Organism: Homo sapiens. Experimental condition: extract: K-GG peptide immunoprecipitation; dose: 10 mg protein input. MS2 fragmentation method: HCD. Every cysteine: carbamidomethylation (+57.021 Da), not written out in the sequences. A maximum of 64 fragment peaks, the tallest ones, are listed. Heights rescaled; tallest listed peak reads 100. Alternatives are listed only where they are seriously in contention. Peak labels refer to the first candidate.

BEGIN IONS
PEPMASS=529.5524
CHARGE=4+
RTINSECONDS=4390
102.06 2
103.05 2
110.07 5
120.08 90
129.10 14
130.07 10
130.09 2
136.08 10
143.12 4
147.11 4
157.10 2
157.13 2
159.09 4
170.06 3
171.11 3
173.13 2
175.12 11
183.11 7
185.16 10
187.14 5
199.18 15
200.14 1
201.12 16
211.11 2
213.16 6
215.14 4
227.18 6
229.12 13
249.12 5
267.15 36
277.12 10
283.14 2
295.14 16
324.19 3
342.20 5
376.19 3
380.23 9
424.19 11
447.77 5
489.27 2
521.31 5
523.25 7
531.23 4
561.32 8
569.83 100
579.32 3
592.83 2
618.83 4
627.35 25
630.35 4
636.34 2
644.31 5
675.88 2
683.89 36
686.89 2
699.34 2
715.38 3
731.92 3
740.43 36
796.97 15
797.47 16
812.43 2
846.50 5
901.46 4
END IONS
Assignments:
447.77	y7++
521.31	y8++ +F
569.83	y9++ +P
380.23	y9+++
627.35	y10++ +D
683.89	y11++ +I
740.43	y12++ +L
796.97	y13++ +I
846.50	y14++ +V
295.14	b2+ +FF
424.19	b3+ +E
523.25	b4+ +V
636.34	b5+ +I
561.32	y9-NH3++
618.83	y10-NH3++
731.92	y12-NH3++
267.15	a2+
185.16	internal VI-CO
199.18	internal IL-CO
200.14	internal KA
201.12	internal EV-CO
211.11	internal EV-H2O
213.16	internal VI
227.18	internal IL
229.12	internal EV
249.12	internal FE-CO
277.12	internal FE
324.19	internal EVI-H2O
342.20	internal EVI
376.19	internal FEV
489.27	internal FEVI
102.06	E immonium
110.07	H immonium
120.08	F immonium
797.47	y13++ isotope
Proposed peptide: FFEVILIDPFHKAIRRN - 0.99
Modifications: none
Chemical formula: C101H155N27O23
Calculated monoisotopic mass: 2114.1789 Da
Precursor error: +0.7 ppm
Bond coverage: 9 of 16
Species: Homo sapiens
Precursor neutral mass: 2114.180 Da
Residues the ladder does not order: H11-N17